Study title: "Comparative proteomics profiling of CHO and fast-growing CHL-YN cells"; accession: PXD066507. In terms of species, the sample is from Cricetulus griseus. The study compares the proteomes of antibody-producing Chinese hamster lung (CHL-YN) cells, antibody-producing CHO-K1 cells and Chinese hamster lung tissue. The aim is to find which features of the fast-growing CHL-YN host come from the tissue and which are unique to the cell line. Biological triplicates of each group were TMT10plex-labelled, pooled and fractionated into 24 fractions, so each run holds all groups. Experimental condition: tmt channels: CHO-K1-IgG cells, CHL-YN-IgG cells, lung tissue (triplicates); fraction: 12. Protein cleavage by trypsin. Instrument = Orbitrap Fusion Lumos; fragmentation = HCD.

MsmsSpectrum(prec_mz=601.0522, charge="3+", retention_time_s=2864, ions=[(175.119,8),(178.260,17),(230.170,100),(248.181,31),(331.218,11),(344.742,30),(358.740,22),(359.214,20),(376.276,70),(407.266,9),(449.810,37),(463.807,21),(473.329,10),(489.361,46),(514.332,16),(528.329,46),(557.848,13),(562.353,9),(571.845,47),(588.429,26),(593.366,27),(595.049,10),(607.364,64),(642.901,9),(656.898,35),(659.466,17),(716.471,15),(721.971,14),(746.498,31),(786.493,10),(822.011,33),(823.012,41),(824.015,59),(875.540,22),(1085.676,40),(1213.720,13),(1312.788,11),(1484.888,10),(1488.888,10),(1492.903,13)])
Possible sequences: {"[TMT6plex]-EK[TMT6plex]PIESAVIK[TMT6plex]": "99%"}
PTMs: a TMT 6/10/11-plex tag on the N-terminus, a TMT 6/10/11-plex tag on K2 and a TMT 6/10/11-plex tag on K10 | Molecular formula: C74[13C]12H148N15[15N]3O22 | Measured neutral mass: 1800.135 Da
Ion assignments: 230.170: cleaved tag, 331.218: a1, 358.740: b2(2+), 359.214: b1, 376.276: y1, 407.266: b3(2+), 463.807: b4(2+), 489.361: y2, 528.329: b5(2+), 571.845: b6(2+), 588.429: y3, 595.049: precursor-H2O(3+), 607.364: b7(2+), 656.898: b8(2+), 659.466: y4, 716.471: b2, 721.971: y9(2+), 746.498: y5, 875.540: y6, 1085.676: y8, 1213.720: b7, 1312.788: b8